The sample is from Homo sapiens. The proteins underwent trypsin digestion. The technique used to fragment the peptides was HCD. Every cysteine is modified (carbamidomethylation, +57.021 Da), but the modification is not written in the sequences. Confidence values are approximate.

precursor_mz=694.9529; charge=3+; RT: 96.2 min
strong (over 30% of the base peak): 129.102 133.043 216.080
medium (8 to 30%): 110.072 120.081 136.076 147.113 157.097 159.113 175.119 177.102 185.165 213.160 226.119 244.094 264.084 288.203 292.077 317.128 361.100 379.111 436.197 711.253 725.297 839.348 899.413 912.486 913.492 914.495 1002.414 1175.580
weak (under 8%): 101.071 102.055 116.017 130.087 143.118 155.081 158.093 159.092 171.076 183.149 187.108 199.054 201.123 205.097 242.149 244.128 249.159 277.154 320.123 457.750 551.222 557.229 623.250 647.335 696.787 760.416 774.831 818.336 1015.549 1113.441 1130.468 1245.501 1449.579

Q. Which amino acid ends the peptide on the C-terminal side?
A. Arginine, R.

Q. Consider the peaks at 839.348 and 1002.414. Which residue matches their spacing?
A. Subtraction gives 163.066, which matches the residue mass of tyrosine (Y) (163.063).

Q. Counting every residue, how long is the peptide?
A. Residues: 17.

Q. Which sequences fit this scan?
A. GVCMSVGFDQYKCDCTR
Match probability: 99%

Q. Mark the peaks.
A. 101.071: imm(Q), 120.081: imm(F), 129.102: a2, 133.043: imm(C(cam)), 136.076: imm(Y), 157.097: b2, 158.093: y1-17, 159.113: int. SV-28, 175.119: y1, 177.102: int. GF-28, 187.108: int. SV, 205.097: int. GF, 226.119: int. SVG-18, 244.094: int. DQ, 244.128: int. SVG, 264.084: int. CM-28, 292.077: int. CM, 317.128: b3, 320.123: int. GFD, 361.100: int. CMS-18, 379.111: int. CMS, 436.197: y3, 551.222: y4, 557.229: y8-17^2, 623.250: y9^2, 696.787: y10^2, 711.253: y5, 725.297: y11^2, 774.831: y12^2, 839.348: y6, 1002.414: y7, 1113.441: y8-17, 1130.468: y8, 1245.501: y9, 1449.579: y11

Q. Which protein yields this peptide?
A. Prostaglandin G/H synthase 2 (PTGS2, P35354), residues 30 to 46.

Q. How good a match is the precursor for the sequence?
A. The error is -2.8 ppm, given a calculated m/z of 694.9549.

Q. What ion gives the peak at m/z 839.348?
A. m/z 839.348: y6, the last 6 residues (KCDCTR), charge 1+.

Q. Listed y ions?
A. y1, y3, y4, y5, y6, y7, y8, y9, y10, y11 and y12.